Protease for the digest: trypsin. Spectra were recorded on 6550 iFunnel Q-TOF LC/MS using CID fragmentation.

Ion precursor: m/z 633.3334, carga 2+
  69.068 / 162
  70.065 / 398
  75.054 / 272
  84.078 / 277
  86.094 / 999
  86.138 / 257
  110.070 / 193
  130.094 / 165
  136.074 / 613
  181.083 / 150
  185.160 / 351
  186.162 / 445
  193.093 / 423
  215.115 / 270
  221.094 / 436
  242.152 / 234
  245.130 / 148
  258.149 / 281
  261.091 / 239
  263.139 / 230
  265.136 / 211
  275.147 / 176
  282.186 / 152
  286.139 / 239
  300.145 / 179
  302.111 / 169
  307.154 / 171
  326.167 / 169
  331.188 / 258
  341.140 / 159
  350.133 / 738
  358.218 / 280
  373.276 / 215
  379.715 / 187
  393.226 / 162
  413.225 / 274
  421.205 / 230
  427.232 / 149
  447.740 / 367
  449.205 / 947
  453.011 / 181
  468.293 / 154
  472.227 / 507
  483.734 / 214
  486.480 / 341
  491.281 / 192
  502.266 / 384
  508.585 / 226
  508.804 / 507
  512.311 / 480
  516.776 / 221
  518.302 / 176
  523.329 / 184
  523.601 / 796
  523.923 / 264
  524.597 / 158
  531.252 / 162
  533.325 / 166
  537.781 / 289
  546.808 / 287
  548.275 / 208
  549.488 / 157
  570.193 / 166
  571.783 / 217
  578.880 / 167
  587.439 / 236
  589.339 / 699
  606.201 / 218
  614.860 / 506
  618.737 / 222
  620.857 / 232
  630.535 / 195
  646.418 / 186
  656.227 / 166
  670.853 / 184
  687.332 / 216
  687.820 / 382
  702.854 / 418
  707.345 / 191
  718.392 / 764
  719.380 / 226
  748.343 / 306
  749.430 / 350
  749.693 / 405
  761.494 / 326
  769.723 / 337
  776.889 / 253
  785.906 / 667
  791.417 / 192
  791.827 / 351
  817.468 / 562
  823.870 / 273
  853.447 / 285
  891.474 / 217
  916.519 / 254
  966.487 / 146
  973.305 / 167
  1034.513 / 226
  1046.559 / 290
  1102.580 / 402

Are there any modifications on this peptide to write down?
No modifications to list.

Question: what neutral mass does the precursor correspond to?
1264.652 Da, where the mass equals 2 times (m/z − 1.00728).

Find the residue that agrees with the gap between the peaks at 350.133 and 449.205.
Difference 99.072, in line with valine (V) (residue mass 99.068).

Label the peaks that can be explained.
518.302: y4+, 589.339: y5+, 718.392: y6+, 817.468: y7+, 916.519: y8+, 1102.580: y10+, 221.094: b2+, 350.133: b3+, 449.205: b4+, 548.275: b5+, 748.343: b7+, 421.205: a4+, 286.139: internal GEV, 86.094: imm(L/I), 136.074: imm(Y)

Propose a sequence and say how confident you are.
YGEVVEAVIMR
P(correct): 0.99

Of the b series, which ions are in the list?
b2, b3, b4, b5 and b7.